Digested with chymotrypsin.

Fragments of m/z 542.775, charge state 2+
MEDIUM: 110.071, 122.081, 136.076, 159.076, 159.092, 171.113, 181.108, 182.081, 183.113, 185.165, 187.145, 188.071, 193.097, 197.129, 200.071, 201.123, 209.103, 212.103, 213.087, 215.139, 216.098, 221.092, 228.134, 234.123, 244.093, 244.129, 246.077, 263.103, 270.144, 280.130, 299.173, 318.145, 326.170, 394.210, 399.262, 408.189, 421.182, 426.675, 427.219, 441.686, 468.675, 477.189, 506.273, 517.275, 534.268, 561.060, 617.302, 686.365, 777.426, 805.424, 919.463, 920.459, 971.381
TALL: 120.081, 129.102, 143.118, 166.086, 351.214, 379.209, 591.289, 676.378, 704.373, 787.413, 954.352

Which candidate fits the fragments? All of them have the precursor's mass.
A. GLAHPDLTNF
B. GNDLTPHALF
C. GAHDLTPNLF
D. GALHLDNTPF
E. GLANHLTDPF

GLAHPDLTNF (A).

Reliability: high
Peak annotations: 166.086 = y1 +F; 280.130 = y2 +N; 171.113 = b2 +GL; 379.209 = b4 +AH; 591.289 = b6 +PD; 704.373 = b7 +L; 805.424 = b8 +T; 919.463 = b9 +N; 263.103 = y2-NH3; 686.365 = b7-H2O; 787.413 = b8-H2O; 394.210 = b8-H2O^2+; 143.118 = a2; 351.214 = a4; 676.378 = a7; 777.426 = a8; 181.108 = int. AH-CO; 187.145 = int. LT-CO; 197.129 = int. LT-H2O; 209.103 = int. AH; 213.087 = int. PD; 215.139 = int. LT; 216.098 = int. TN; 326.170 = int. PDL; 421.182 = int. AHPD; 427.219 = int. PDLT; 110.071 = Imm-H; 120.081 = Imm-F